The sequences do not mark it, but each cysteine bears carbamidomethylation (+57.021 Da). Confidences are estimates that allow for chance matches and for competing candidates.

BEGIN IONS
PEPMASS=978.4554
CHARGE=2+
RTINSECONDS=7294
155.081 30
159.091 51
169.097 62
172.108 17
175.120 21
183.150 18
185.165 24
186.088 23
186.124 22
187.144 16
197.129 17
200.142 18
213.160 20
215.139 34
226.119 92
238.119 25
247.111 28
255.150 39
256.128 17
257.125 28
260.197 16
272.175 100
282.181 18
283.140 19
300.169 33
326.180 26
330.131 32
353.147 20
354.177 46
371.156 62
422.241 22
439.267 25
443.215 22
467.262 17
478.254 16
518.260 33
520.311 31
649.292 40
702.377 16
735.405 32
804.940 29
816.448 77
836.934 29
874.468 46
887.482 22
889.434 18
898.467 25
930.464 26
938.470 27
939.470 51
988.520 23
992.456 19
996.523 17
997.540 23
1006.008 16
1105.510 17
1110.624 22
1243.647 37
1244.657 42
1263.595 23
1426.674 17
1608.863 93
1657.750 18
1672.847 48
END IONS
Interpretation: WLTEYGTLDDIMGNAEK [90%]
Modified residues: none; Calculated mass: 1954.8982 Da; Precursor error: -1.0 ppm; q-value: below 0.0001; Species: Cupriavidus metallidurans; Stretches of unproven order: W1-L2, T3-E4, G6-T7, L8-I11, G13-K17
Fragment annotation:
imm(W)	159.091
a2	272.175
b2	300.169
y5	518.260
y6	649.292
y10	1105.510
y12	1263.595
y13	1426.674

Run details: The sample analysed here came from Cupriavidus metallidurans CH34. The sample: medium: Tris-buffered mineral salt medium with sodium gluconate. The protease used was trypsin. Fragmentation was carried out by HCD, with Orbitrap Exploris 480 as the instrument.